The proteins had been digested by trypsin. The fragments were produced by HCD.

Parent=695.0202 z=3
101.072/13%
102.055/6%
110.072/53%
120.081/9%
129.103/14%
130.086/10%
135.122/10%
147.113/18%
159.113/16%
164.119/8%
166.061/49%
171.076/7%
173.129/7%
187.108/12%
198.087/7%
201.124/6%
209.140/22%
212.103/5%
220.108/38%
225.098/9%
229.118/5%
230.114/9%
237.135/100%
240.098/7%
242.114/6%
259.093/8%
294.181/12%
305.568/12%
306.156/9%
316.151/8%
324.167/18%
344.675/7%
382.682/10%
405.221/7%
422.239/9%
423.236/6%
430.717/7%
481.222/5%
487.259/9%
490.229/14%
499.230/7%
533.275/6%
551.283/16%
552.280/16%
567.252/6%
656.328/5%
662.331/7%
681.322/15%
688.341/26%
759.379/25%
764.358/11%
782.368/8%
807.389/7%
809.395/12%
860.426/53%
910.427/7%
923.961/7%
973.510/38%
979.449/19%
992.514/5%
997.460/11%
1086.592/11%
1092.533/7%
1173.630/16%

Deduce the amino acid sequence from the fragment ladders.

In neutral form, the 3+ precursor at m/z 695.0202 has a mass of 2082.039 Da.

y series, C-terminal residue first, counted from water plus a proton (19.018):
y1 147.113: +128.095 = K
y2 294.181: +147.068 = F
y3 422.239: +128.058 = Q
y4 551.283: +129.044 = E
y5 688.341: +137.058 = H
y6 759.379: +71.038 = A
y7 860.426: +101.047 = T
y8 973.510: +113.084 = L/I
y9 1086.592: +113.082 = L/I
y10 1173.630: +87.038 = S
Gap between the last y ion and the whole peptide (MH+): 909.42 = an unassigned stretch

Beginning at a proton (1.007), read the b ions from the N-terminus:
b2 237.135: +236.128 = possibly H + V (order not shown)
b3 324.167: +87.032 = S
b4 423.236: +99.069 = V
b5 552.280: +129.044 = E
b6 681.322: +129.042 = E
b7 782.368: +101.046 = T
b8 910.427: +128.059 = Q
b9 997.460: +87.033 = S

Together the steps give [236.128 Da]SVEETQSLLTAHEQFK, with each open stretch written as its mass. Read L as L or I.

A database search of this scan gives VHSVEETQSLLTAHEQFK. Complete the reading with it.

VH accounts for the 236.128 gap (calc. 236.127).
The peptide's calculated mass is 2082.038 Da.

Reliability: 99%
Fragment assignments:
- imm Q, 101.072
- imm E, 102.055
- imm H, 110.072
- imm F, 120.081
- y1-H2O+, 129.103
- y1-NH3+, 130.086
- y1+, 147.113
- internal SV-CO, 159.113
- internal SL-CO, 173.129
- internal SV, 187.108
- internal SL, 201.124
- a2+, 209.140
- internal TQ-H2O, 212.103
- internal HS, 225.098
- internal VE, 229.118
- internal TQ, 230.114
- b2+, 237.135
- internal EE, 259.093
- y2+, 294.181
- b3-H2O+, 306.156
- internal SVE, 316.151
- b3+, 324.167
- y5++, 344.675
- b7-H2O++, 382.682
- b4-H2O+, 405.221
- y3+, 422.239
- b4+, 423.236
- y7++, 430.717
- y8++, 487.259
- b9-H2O++, 490.229
- b9++, 499.230
- y4-H2O+, 533.275
- y4+, 551.283
- b5+, 552.280
- b6+, 681.322
- y5+, 688.341
- y6+, 759.379
- b7-H2O+, 764.358
- b7+, 782.368
- y7+, 860.426
- b8+, 910.427
- y16++, 923.961
- y8+, 973.510
- b9-H2O+, 979.449
- b9+, 997.460
- y9+, 1086.592
- b10-H2O+, 1092.533
- y10+, 1173.630